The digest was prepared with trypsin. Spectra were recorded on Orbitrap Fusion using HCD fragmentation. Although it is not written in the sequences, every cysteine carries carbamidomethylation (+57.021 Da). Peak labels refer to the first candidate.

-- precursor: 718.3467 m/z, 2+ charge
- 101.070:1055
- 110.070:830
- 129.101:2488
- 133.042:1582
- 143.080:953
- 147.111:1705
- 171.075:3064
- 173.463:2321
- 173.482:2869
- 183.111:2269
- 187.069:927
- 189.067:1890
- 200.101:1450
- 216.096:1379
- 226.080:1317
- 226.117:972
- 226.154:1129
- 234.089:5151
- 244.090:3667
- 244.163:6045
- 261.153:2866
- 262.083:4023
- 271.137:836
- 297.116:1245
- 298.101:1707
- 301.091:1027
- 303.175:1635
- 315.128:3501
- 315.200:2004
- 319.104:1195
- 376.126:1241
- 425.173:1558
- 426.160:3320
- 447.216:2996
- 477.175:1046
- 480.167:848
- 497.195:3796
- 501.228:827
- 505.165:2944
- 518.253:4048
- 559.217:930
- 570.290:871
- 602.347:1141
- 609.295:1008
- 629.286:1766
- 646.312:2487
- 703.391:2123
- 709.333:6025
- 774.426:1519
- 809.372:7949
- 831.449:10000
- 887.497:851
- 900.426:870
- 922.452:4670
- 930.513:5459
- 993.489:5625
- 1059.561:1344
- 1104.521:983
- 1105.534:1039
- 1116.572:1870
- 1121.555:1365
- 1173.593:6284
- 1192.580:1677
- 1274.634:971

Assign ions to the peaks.
147.111 is y1+, 261.153 is y2+, 447.216 is y4+, 518.253 is y5+, 646.312 is y6+, 809.372 is y7+, 922.452 is y8+, 993.489 is y9+, 1121.555 is y10+, 1192.580 is y11+, 244.090 is b2+, 315.128 is b3+, 129.101 is y1-H2O+, 501.228 is y5-NH3+, 629.286 is y6-NH3+, 1104.521 is y10-NH3+, 226.080 is b2-H2O+, 297.116 is b3-H2O+, 298.101 is b3-NH3+, 425.173 is b4-H2O+, 426.160 is b4-NH3+, 497.195 is b5-NH3+, 609.295 is b6-H2O+, 101.070 is a1+, 216.096 is a2+, 709.333 is precursor-H2O++, 187.069 is int(DA), 200.101 is int(AQ), 271.137 is int(AQA)

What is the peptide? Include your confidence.
QDAQALYQAGENK
Est. probability: 0.99
Likely also present: CTGGEVGATSSLAPK (2+), giving 244.163 is y2+, 262.083 is b2+, 315.200 is y3+, 319.104 is b3+, 376.126 is b4+, 505.165 is b5+, 602.347 is y6+, 703.391 is y7+, 774.426 is y8+, 831.449 is y9+, 930.513 is y10+, 1059.561 is y11+, 1116.572 is y12+, 1173.593 is y13+